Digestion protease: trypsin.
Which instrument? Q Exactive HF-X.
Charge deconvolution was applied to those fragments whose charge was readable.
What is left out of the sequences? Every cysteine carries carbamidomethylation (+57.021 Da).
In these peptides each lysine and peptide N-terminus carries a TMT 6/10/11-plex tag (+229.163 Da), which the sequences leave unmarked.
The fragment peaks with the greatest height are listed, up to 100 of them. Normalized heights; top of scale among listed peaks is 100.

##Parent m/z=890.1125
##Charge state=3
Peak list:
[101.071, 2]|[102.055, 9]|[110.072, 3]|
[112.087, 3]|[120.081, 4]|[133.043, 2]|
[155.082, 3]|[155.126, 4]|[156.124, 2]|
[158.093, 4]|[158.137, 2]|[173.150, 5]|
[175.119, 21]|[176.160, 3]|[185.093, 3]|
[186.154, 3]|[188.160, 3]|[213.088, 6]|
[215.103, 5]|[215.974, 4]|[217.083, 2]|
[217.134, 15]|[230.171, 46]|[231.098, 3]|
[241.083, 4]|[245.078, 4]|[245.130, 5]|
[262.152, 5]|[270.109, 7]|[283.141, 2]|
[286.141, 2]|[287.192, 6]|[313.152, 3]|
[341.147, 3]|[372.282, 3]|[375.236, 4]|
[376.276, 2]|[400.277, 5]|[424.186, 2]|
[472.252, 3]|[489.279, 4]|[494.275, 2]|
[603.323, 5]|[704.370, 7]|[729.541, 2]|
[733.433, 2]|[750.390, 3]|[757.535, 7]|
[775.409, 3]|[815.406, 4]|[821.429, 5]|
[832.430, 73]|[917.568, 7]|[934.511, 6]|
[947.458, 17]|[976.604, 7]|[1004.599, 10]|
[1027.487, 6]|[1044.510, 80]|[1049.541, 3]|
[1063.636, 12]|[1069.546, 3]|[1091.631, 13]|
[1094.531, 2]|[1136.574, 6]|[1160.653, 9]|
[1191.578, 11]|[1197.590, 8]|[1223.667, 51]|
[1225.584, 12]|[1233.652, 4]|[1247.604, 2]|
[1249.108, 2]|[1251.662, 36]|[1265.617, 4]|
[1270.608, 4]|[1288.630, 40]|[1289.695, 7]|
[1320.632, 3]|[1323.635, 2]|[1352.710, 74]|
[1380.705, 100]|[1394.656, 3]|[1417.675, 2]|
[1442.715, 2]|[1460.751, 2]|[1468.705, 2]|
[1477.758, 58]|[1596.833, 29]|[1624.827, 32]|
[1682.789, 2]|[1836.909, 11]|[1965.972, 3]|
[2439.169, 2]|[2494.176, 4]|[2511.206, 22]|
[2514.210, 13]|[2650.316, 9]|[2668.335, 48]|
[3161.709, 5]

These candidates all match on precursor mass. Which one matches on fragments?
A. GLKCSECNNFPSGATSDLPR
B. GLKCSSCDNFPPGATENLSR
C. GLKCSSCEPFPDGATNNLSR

C fits best.

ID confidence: 0.99
What each peak is: immonium E (102.055), immonium R-NH3 (112.087), immonium F (120.081), immonium C(cam) (133.043), y1-NH3 (158.093), y1 (175.119), int(PD-CO) (185.093), int(PD) (213.088), int(PF-CO) (217.134), cleaved tag (230.171), int(PF) (245.130), y2 (262.152), int(PDG) (270.109), b1 (287.192), int(PDGA) (341.147), a2 (372.282), y3 (375.236), b2 (400.277), y4-NH3 (472.252), y4 (489.279), y5 (603.323), y6 (704.370), a3 (729.541), b3 (757.535), y7 (775.409), y8-NH3 (815.406), y8 (832.430), b4 (917.568), y9 (947.458), a5 (976.604), b5 (1004.599), y10-NH3 (1027.487), y10 (1044.510), a6 (1063.636), b6 (1091.631), y11 (1191.578), a7 (1223.667), b7-H2O (1233.652), b19++ (1247.604), b7 (1251.662), y12 (1288.630), a8 (1352.710), b8 (1380.705), y13 (1417.675), b9 (1477.758), a10 (1596.833), b10 (1624.827), b12 (1836.909), precursor (2668.335)